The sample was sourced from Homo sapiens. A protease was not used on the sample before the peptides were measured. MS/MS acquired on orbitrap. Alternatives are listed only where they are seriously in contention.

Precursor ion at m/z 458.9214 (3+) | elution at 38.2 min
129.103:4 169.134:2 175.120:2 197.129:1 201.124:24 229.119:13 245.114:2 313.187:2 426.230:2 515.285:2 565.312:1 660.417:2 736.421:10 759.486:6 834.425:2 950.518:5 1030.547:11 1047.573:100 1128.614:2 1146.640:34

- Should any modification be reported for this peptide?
  The answer is no.

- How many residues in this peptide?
  11 residues long.

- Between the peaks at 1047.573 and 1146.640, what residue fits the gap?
  Gap of 99.067 observed, consistent with residue mass 99.068 for valine (V).

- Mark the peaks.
  - y1 +R, 175.120
- y5, 736.421
- y6²⁺ +D, 426.230
- y7 +V, 950.518
- y8 +P, 1047.573
- y9 +V, 1146.640
- b2 +DI, 229.119
- y6-NH3, 834.425
- y8-NH3, 1030.547
- y8-H2O²⁺, 515.285
- y9-NH3²⁺, 565.312
- a2, 201.124
- internal-VP-CO, 169.134
- internal-VP, 197.129

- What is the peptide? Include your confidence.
  DIVPVDNKRYR
Reliability: secure
Alternatives: n/a

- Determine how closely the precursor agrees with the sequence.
  theoretical_mz=458.9211; error=+0.6 ppm.

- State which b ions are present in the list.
  b2.